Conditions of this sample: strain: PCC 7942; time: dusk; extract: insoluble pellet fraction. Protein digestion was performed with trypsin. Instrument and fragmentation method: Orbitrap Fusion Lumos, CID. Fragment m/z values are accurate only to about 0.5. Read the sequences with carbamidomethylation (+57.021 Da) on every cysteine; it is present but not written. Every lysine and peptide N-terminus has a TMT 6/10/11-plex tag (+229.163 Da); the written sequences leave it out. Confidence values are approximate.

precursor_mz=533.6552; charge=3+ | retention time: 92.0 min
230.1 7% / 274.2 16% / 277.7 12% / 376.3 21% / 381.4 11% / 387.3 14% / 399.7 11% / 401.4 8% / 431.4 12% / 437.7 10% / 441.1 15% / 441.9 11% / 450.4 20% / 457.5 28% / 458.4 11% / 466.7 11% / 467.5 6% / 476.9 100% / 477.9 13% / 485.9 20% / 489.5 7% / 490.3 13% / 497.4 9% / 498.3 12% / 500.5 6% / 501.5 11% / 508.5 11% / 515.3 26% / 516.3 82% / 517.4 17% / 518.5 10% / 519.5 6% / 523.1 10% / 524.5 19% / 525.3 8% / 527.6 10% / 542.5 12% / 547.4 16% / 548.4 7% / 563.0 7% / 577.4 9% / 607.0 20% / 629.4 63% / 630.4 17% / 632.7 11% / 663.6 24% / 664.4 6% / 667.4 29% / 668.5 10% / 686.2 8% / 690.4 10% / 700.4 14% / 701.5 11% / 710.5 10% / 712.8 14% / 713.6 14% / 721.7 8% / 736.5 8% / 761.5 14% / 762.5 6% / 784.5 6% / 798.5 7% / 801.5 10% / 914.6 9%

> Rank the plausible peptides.
  AGVPIMTALEIVR (near certain)

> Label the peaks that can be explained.
274.2 (y2 +VR); 387.3 (y3 +I); 516.3 (y4 +E); 629.4 (y5 +L); 700.4 (y6 +A); 801.5 (y7 +T); 401.4 (y7^2); 466.7 (y8^2 +M); 667.4 (b5); 798.5 (b6 +M); 399.7 (b6^2); 450.4 (b7^2 +T); 485.9 (b8^2 +A); 542.5 (b9^2 +L); 607.0 (b10^2 +E); 663.6 (b11^2 +I); 498.3 (y4-H2O); 784.5 (y7-NH3); 563.0 (y10-H2O^2); 476.9 (b8-H2O^2); 517.4 (y4 isotope); 630.4 (y5 isotope); 668.5 (b5 isotope)

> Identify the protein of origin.
Fimbrial assembly protein PilC-like (Synpcc7942_2069, Q31LH0), residues 288 to 300 (not unique: other genes encoding it, 1).

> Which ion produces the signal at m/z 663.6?
m/z 663.6, ion b11^2, the first 11 residues (AGVPIMTALEI), charge 2+.